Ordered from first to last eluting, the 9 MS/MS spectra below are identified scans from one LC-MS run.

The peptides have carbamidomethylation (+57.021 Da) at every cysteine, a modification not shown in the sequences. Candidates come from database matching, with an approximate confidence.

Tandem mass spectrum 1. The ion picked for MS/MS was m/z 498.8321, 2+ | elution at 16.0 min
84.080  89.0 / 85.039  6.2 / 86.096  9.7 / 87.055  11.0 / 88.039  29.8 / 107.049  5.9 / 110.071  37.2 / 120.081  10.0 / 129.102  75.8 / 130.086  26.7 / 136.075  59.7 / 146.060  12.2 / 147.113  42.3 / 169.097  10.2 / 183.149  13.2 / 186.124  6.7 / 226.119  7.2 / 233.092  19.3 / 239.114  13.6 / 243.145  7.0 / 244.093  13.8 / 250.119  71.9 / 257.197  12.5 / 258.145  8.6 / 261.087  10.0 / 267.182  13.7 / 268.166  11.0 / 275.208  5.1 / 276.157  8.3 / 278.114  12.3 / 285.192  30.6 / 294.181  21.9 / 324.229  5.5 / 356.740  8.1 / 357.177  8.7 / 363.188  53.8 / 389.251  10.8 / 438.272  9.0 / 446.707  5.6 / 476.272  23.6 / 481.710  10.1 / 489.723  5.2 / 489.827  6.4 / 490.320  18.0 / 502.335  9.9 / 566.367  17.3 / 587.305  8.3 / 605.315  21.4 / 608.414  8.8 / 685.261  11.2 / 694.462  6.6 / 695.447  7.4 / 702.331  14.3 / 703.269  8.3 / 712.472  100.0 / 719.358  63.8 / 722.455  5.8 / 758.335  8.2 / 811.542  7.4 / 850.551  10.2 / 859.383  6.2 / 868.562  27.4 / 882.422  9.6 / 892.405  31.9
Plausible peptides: {"KGVPLLNKK": "high, 99%"}
Mass error: +0.5 ppm; Bonds covered: 7 of 8; Species: Pisum sativum
What each peak is:
Imm-K-NH3 84.080
Imm-L/I 86.096
Imm-N 87.055
y1-H2O 129.102
y1-NH3 130.086
y1 147.113
b2-NH3 169.097
b2 186.124
a3 257.197
b3-H2O 267.182
b3-NH3 268.166
y2 275.208
b3 285.192
internal PLL 324.229
y6 2+ 356.740
y3 389.251
internal PLLN 438.272
precursor-H2O 2+ 489.827
precursor-NH3 2+ 490.320
y4 502.335
internal PLLNK 566.367
b6 608.414
a7 694.462
y6-NH3 695.447
y6 712.472
b7 722.455
y7 811.542
b8 850.551
y8 868.562

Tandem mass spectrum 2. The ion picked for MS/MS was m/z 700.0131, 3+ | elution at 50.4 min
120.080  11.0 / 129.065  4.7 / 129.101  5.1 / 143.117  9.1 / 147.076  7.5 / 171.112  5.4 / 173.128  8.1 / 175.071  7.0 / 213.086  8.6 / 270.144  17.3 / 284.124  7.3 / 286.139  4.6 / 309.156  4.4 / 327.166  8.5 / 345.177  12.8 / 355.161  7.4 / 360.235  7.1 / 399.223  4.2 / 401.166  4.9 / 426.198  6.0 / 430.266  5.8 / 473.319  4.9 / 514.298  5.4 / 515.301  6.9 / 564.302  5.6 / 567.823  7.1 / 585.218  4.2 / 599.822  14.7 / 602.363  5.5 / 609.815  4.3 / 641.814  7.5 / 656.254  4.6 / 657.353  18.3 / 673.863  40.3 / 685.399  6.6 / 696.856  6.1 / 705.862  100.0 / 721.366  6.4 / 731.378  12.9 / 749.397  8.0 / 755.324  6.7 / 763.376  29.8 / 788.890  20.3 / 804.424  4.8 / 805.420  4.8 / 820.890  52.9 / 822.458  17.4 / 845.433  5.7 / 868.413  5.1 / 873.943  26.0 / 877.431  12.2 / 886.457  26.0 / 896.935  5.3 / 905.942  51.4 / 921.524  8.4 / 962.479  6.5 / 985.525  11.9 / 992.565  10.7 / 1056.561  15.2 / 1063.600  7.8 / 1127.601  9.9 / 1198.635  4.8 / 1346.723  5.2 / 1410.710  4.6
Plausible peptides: {"SSLGLDDPDAAAVHM[+15.9949]EIGRK": "high, 99%"}
Mass error: +0.7 ppm; Bonds covered: 15 of 19
What each peak is:
y1-H2O 129.101
internal LG-CO 143.117
a2 147.076
internal LG 171.112
b2 175.071
internal DP 213.086
b3-H2O 270.144
internal PDA 284.124
internal GLD 286.139
b4-H2O 327.166
b4 345.177
internal PDAA 355.161
y3 360.235
internal LGLD 399.223
internal GLDD 401.166
internal PDAAA 426.198
y4 473.319
y10 2+ 564.302
y11-CH4SO 2+ 567.823
y11 2+ 599.822
y5 602.363
y13-CH4SO 2+ 673.863
y6-CH4SO 685.399
y13-H2O 2+ 696.856
y13 2+ 705.862
y14-CH4SO 2+ 731.378
y6 749.397
y14 2+ 763.376
y15-CH4SO 2+ 788.890
y15 2+ 820.890
y7-CH4SO 822.458
y16-CH4SO 2+ 845.433
y17-CH4SO 2+ 873.943
y16 2+ 877.431
y7 886.457
y17-H2O 2+ 896.935
y17 2+ 905.942
y8-CH4SO 921.524
y18 2+ 962.479
y8 985.525
y9-CH4SO 992.565
y9 1056.561
y10-CH4SO 1063.600
y10 1127.601
y11 1198.635
y13-CH4SO 1346.723
y13 1410.710

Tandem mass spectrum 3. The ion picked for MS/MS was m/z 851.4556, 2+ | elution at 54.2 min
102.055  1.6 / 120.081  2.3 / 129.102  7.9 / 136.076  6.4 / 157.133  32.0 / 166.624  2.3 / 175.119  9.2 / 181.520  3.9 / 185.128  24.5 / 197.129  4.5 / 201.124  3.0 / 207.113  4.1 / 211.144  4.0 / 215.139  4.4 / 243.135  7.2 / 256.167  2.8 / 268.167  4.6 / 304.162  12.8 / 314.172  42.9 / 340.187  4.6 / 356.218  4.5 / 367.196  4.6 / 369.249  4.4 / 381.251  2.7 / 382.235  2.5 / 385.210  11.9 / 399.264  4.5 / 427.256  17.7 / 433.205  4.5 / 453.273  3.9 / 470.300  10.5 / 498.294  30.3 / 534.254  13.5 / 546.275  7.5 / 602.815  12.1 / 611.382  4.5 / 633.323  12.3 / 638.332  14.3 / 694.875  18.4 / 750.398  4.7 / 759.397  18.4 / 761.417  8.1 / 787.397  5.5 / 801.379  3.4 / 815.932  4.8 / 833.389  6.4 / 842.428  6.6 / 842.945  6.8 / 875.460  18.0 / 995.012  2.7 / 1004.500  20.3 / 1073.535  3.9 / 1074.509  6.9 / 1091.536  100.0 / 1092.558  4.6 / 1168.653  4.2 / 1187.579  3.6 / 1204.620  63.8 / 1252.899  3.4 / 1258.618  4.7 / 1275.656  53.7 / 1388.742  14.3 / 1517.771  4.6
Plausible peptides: {"ALELAISENKVTEER": "high, 99%"}
Mass error: +1.3 ppm; Bonds covered: 14 of 14; Species: Pisum sativum
What each peak is:
Imm-E 102.055
a2 157.133
y1 175.119
b2 185.128
internal IS 201.124
internal LE-CO 215.139
internal LE 243.135
y2 304.162
b3 314.172
internal LEL 356.218
a4 399.264
b4 427.256
y3 433.205
a5 470.300
b5 498.294
y4 534.254
y9 2+ 546.275
y10 2+ 602.815
b6 611.382
y5 633.323
y11 2+ 638.332
y12 2+ 694.875
y13-H2O 2+ 750.398
y13 2+ 759.397
y6 761.417
y14 2+ 815.932
precursor-NH3 2+ 842.945
y7 875.460
y8 1004.500
y9-NH3 1074.509
y9 1091.536
b11 1168.653
y10 1204.620
y11 1275.656
y12 1388.742
y13 1517.771

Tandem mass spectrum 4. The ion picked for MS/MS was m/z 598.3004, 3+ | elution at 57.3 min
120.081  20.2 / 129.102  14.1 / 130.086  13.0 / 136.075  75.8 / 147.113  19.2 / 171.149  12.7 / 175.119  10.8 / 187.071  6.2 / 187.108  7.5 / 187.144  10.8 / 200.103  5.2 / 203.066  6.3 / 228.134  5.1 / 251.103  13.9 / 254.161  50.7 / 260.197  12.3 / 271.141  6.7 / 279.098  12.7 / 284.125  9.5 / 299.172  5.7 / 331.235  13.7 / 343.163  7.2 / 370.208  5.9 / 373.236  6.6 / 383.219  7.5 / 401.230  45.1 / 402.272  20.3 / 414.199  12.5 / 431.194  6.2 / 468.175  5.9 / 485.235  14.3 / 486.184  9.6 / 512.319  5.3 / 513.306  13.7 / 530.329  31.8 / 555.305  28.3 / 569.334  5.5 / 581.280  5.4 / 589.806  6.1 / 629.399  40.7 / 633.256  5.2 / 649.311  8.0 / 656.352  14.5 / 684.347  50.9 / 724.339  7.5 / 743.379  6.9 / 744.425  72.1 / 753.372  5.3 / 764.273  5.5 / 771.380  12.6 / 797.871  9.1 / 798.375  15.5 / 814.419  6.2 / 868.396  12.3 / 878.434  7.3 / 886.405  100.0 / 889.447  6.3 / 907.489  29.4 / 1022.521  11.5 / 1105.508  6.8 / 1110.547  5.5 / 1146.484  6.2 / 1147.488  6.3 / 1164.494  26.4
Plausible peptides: {"RPFPGESDYDVQAAIK": "high, 99%"}
Mass error: +0.1 ppm; Bonds covered: 13 of 15; Species: Pisum sativum
What each peak is:
Imm-F 120.081
y1-H2O 129.102
y1-NH3 130.086
Imm-Y 136.075
y1 147.113
internal GE 187.071
internal QA 200.103
internal SD 203.066
internal VQ 228.134
internal DY-CO 251.103
b2 254.161
y2 260.197
internal QAA 271.141
internal DY 279.098
internal PGE 284.125
internal VQA 299.172
y3 331.235
internal DVQ 343.163
internal VQAA 370.208
a3 373.236
b3-H2O 383.219
b3 401.230
y4 402.272
internal DVQA 414.199
internal FPGE 431.194
internal PGESD 486.184
y5-NH3 513.306
y5 530.329
b5 555.305
y6 629.399
a6 656.352
b6 684.347
a7 743.379
y7 744.425
b7-H2O 753.372
b7 771.380
b8-H2O 868.396
b8 886.405
y8 907.489
y9 1022.521
b10-H2O 1146.484
b10-H2O isotope 1147.488
b10 1164.494

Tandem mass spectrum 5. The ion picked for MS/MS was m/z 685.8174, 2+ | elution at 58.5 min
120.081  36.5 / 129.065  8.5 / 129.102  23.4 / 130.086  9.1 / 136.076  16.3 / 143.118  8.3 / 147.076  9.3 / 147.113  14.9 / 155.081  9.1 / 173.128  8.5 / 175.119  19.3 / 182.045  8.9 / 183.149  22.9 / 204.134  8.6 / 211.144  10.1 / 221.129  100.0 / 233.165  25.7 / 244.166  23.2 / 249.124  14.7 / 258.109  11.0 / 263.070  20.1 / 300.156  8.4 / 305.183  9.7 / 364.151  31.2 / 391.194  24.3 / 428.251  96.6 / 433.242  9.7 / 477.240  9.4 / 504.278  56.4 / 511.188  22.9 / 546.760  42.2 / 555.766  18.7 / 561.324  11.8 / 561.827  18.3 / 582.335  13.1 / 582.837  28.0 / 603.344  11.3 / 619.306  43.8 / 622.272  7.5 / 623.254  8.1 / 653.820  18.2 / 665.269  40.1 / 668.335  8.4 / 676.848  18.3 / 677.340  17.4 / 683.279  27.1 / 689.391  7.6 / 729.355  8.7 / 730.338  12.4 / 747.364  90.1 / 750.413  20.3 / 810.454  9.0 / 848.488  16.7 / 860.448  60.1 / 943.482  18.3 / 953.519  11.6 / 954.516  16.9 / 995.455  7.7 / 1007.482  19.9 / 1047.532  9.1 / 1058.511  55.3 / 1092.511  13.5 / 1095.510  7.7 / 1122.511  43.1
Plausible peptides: {"TFDM[+15.9949]IQDLSER": "high, 99%"}
Mass error: +1.4 ppm; Bonds covered: 8 of 10; Species: Pisum sativum
What each peak is:
Imm-F 120.081
y1 175.119
a2 221.129
b2 249.124
internal DM[+15.9949] 263.070
b3 364.151
y3 391.194
y4 504.278
b4 511.188
y5 619.306
precursor-CH4SO 2+ 653.820
y6-H2O 729.355
y6-NH3 730.338
y6 747.364
y7 860.448
y8-CH4SO 943.482
y8 1007.482
y9-CH4SO 1058.511
y9 1122.511
Apparently also in the isolation window: SSTAEGIPEKTDSKDDNLVFVAGATGK, charge 4, m/z 685.09; its peaks: y1 147.113, y2 204.134, y3 305.183, y5 433.242, y7 603.344, y8 750.413

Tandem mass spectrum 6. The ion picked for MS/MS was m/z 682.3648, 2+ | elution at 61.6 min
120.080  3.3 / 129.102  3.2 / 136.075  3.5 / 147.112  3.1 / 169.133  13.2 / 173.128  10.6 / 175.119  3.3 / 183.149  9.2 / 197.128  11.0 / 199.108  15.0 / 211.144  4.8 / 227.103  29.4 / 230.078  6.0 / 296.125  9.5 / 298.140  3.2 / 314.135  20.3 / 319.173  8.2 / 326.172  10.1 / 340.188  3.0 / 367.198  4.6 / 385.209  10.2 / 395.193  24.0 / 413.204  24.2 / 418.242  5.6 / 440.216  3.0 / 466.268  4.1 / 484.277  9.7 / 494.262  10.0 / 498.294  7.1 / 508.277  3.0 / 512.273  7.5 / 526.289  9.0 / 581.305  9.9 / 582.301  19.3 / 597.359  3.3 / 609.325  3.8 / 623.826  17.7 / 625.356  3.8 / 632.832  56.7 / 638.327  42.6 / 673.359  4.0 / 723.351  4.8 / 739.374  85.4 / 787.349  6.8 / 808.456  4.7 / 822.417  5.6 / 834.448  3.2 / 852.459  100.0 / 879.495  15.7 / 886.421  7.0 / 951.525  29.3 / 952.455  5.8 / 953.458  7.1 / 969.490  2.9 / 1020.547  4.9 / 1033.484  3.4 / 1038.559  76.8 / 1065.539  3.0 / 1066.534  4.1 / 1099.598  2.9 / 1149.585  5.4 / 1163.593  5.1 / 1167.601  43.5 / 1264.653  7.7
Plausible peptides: {"VPESVLTGYVGSR": "high, 99%"}
Mass error: +0.5 ppm; Bonds covered: 11 of 12; Species: Pisum sativum
What each peak is:
Imm-Y 136.075
a2 169.133
y1 175.119
b2 197.128
internal PE-CO 199.108
internal PE 227.103
internal PES-H2O 296.125
internal PES 314.135
y3 319.173
b3 326.172
a4 385.209
b4-H2O 395.193
b4 413.204
y4 418.242
a5 484.277
b5-H2O 494.262
b5 512.273
internal PESVL 526.289
y5 581.305
a6 597.359
y12-H2O 2+ 623.826
b6 625.356
y12 2+ 632.832
y6 638.327
precursor-H2O 2+ 673.359
y7 739.374
y8-H2O 834.448
y8 852.459
y9 951.525
y10-H2O 1020.547
y10 1038.559
y11-H2O 1149.585
y11 1167.601
y12 1264.653

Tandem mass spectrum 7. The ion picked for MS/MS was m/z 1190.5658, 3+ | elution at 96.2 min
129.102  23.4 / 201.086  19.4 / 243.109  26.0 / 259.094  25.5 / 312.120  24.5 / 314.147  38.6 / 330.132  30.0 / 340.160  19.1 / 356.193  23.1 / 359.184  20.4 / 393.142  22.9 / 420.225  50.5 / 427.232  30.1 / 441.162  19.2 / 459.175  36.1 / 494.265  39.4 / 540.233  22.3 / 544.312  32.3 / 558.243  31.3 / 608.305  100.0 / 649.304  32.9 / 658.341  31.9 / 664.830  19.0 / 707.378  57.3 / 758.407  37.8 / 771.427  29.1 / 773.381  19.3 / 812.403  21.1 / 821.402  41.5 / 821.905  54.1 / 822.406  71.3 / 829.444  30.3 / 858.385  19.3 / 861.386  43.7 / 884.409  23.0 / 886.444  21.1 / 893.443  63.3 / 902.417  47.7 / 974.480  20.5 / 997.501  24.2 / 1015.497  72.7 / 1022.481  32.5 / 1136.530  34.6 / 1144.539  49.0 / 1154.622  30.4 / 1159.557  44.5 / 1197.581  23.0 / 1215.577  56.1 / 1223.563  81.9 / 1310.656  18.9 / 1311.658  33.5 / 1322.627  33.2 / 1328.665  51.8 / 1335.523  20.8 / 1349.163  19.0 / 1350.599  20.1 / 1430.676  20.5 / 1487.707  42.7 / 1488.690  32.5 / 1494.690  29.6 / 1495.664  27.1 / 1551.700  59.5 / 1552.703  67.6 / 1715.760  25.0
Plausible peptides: {"EAEEVSKEIEALGGQALTYGGDVSNEADVNSM[+15.9949]IK": "high, 99%"}
Mass error: +0.8 ppm; Bonds covered: 21 of 33; Species: Pisum sativum
What each peak is:
y1-H2O 129.102
b2 201.086
internal GGQ 243.109
internal EE 259.094
b3-H2O 312.120
internal GGQA 314.147
b3 330.132
internal LGGQ 356.193
internal YGGD 393.142
b4-H2O 441.162
b4 459.175
y4 494.265
b5-H2O 540.233
y5-CH4SO 544.312
b5 558.243
y5 608.305
b12 2+ 664.830
y6 707.378
y7-CH4SO 758.407
b16-H2O 2+ 812.403
b16 2+ 821.402
b16 2+ isotope 821.905
y7 822.406
y8-CH4SO 829.444
b8-H2O 884.409
y8 893.443
b8 902.417
b9 1015.497
y9 1022.481
y10 1136.530
b10 1144.539
y11-CH4SO 1159.557
b11-H2O 1197.581
b11 1215.577
y11 1223.563
b12-H2O 1310.656
y12 1322.627
b12 1328.665
y14-CH4SO 1430.676
y15-CH4SO 1487.707
y14 1494.690
y15 1551.700
y15 isotope 1552.703

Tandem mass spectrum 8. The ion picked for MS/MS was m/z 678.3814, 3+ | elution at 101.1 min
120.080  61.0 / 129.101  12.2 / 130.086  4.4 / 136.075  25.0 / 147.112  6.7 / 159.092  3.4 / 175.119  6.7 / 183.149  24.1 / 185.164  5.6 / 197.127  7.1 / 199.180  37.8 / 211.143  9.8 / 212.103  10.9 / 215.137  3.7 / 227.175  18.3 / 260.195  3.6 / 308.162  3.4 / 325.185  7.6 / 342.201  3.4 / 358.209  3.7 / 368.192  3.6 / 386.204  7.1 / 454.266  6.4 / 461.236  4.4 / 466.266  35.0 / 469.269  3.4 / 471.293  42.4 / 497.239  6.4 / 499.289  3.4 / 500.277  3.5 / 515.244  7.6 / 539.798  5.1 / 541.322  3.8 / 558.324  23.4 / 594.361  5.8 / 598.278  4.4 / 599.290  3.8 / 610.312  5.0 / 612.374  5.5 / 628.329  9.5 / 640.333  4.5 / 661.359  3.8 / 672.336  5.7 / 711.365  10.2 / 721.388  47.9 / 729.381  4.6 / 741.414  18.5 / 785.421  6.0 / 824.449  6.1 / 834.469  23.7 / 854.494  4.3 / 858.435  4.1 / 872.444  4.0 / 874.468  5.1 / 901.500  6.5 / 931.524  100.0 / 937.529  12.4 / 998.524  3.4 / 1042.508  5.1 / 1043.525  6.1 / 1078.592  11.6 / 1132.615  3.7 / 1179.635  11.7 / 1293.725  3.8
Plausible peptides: {"IIAGTGVEITFPLYSPNIK": "high, 99%"}
Mass error: -1.0 ppm; Bonds covered: 12 of 18; Species: Pisum sativum
What each peak is:
Imm-F 120.080
y1-H2O 129.101
y1-NH3 130.086
Imm-Y 136.075
y1 147.112
internal PL-CO 183.149
internal IT-H2O 197.127
a2 199.180
internal PL 211.143
internal PN 212.103
internal IT 215.137
b2 227.175
y2 260.195
internal PNI 325.185
internal VEI 342.201
y4-NH3 454.266
internal PLYS 461.236
y8 2+ 466.266
y4 471.293
y9 2+ 539.798
y5 558.324
b7-H2O 594.361
b7 612.374
internal PLYSPN 672.336
y6 721.388
b8 741.414
y7 834.469
b9 854.494
y8 931.524
b10-H2O 937.529
y9 1078.592
y10 1179.635

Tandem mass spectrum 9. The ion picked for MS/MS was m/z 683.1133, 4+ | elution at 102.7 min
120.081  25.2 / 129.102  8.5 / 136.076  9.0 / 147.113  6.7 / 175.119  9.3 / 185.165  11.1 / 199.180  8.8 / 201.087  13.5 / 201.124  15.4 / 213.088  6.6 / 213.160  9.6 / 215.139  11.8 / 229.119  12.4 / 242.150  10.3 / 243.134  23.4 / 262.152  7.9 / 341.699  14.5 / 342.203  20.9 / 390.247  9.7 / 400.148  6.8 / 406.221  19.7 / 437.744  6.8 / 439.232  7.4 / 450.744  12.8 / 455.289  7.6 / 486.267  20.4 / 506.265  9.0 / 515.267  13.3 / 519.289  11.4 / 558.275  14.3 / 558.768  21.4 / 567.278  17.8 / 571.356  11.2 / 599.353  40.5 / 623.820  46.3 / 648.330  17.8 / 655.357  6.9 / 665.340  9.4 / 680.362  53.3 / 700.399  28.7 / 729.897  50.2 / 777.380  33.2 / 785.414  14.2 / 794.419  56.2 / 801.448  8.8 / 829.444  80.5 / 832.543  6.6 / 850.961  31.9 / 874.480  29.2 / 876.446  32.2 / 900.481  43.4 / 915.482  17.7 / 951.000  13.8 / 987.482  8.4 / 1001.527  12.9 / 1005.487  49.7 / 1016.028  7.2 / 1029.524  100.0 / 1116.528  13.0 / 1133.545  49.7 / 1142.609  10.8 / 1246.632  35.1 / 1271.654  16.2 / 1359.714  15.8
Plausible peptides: {"RLESLTEAELEVLLQEVEEEKSR": "high, 99%"}
Mass error: +4.0 ppm; Bonds covered: 19 of 22; Species: Pisum sativum
What each peak is:
y1 175.119
internal VL-CO 185.165
internal EA 201.087
internal SL 201.124
internal VL 213.160
internal LT 215.139
internal EV 229.119
internal LQ 242.150
internal LE 243.134
y2 262.152
b6-H2O 2+ 341.699
internal LEV 342.203
y3 390.247
b7-H2O 2+ 406.221
b8 2+ 450.744
internal LEVL 455.289
b4 486.267
b9-H2O 2+ 506.265
b9 2+ 515.267
y4 519.289
y9-H2O 2+ 558.275
y9-NH3 2+ 558.768
y9 2+ 567.278
a5 571.356
b5 599.353
y10 2+ 623.820
y5 648.330
y11 2+ 680.362
b6 700.399
y12 2+ 729.897
y6 777.380
y13-H2O 2+ 785.414
y13 2+ 794.419
a7 801.448
b7 829.444
y14 2+ 850.961
y7 876.446
b8 900.481
y15 2+ 915.482
y16 2+ 951.000
y8-H2O 987.482
a9 1001.527
y8 1005.487
b9 1029.524
y9-NH3 1116.528
y9 1133.545
b10 1142.609
y10 1246.632
b11 1271.654
y11 1359.714

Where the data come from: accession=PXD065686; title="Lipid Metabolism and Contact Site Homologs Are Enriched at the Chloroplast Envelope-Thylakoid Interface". Organism: Lathyrus oleraceus. Recorded for this sample: material: chloroplast membrane fraction; extract: sucrose gradient membrane fraction, in-gel tryptic digest. enzyme=trypsin. Run on Orbitrap Eclipse.